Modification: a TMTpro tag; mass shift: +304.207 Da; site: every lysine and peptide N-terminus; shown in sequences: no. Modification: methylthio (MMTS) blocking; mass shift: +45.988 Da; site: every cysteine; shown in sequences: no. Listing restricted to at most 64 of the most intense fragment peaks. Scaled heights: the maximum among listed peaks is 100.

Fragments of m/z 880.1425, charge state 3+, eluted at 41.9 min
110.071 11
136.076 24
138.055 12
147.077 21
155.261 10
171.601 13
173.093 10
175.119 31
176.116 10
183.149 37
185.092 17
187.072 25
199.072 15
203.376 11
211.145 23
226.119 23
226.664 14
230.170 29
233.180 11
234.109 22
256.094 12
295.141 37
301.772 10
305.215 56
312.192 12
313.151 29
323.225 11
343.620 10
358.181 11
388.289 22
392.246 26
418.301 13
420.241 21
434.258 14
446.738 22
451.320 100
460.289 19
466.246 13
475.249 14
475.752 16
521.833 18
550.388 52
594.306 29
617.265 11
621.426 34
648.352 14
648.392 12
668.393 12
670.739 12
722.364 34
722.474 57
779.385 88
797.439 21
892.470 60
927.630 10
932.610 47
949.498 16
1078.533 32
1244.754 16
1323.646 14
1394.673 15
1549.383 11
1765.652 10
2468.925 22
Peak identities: 451.320 is y1 +K, 550.388 is y2 +V, 621.426 is y3 +A, 722.474 is y4 +T, 932.610 is y6 +PI, 1244.754 is y9 +PSQ, 392.246 is b1 +S, 594.306 is b3 +SD, 722.364 is b4 +Q, 779.385 is b5 +G, 892.470 is b6 +L, 949.498 is b7 +G, 1078.533 is b8 +E, 1323.646 is b11 +SSA, 1394.673 is b12 +A, 521.833 is y7-H2O^2, 173.093 is internal-TA, 183.149 is internal-PI-CO, 185.092 is internal-PS, 187.072 is internal-GE, 211.145 is internal-PI, 226.119 is internal-QP, 295.141 is internal-PSQ-H2O, 312.192 is internal-PIT, 313.151 is internal-PSQ, 305.215 is tag ion
Best candidate: SSDQGLGESSAAPSQPITAVK, probability 99%
Mods: only the fixed ones | Mass error: -1.9 ppm | Backbone bonds with an ion: 14 of 20 | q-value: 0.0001 | Precursor neutral mass: 2637.406 Da | Stretches of unproven order: S2-D3, S9-A11, P13-Q15, P16-I17

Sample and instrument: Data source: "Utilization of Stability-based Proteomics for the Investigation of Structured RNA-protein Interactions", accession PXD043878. Material from Homo sapiens was analysed. Conditions of this sample: strain: LNCaP; material: nuclear lysate. The protein sample was treated with trypsin for digestion. Which instrument and fragmentation? Orbitrap Exploris 480 and HCD.